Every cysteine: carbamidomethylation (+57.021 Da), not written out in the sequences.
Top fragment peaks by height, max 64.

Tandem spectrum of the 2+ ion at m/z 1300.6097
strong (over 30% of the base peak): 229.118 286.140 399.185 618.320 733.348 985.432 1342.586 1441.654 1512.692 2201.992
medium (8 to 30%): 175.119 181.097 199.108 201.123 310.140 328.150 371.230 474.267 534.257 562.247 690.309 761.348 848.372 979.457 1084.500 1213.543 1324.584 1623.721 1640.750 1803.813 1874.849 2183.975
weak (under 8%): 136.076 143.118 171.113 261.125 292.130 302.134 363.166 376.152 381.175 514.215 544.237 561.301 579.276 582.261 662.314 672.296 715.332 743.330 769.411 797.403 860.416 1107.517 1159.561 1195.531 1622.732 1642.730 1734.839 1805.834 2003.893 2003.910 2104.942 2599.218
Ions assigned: {"y1+": 175.119, "y4+": 474.267, "y5+": 561.301, "y6+": 618.320, "y7+": 733.348, "y8+": 848.372, "y9+": 985.432, "y10+": 1084.500, "y11+": 1213.543, "y12+": 1342.586, "y13+": 1441.654, "y14+": 1512.692, "y15+": 1640.750, "y16+": 1803.813, "y17+": 1874.849, "y18+": 2003.893, "y19+": 2104.942, "y20+": 2201.992, "b2+": 229.118, "b3+": 286.140, "b8+": 797.403, "b11+": 1159.561, "y7-H2O+": 715.332, "y11-H2O+": 1195.531, "y12-H2O+": 1324.584, "y15-H2O+": 1622.732, "y15-NH3+": 1623.721, "y20-H2O+": 2183.975, "b16-H2O+": 1734.839, "a2+": 201.123, "a8+": 769.411, "internal LG-CO": 143.118, "internal LG": 171.113, "internal PT-H2O": 181.097, "internal PT": 199.108, "internal YQ": 292.130, "internal TEA": 302.134, "internal PTE-H2O": 310.140, "internal PTE": 328.150, "internal AYQ": 363.166, "internal PTEA": 399.185, "internal PTEAY": 562.247, "internal PTEAYQ": 690.309, "Imm-Y": 136.076}
Call: DLGLPTEAYQAVEEVHDDGSPTTR - high, 99%
Monoisotopic mass: 2599.2038 Da | Backbone bonds with an ion: 20 of 23 | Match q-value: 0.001

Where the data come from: The study covers Spodoptera frugiperda and Trichoplusia ni. Recorded for this sample: strain: Sf21; material: cells; extract: tryptic peptides, high pH reversed-phase prefractionated; method: MaxQuant Andromeda peak list, HCD FTMS. enzyme=trypsin. Note that fragments of known charge are reported as if singly charged.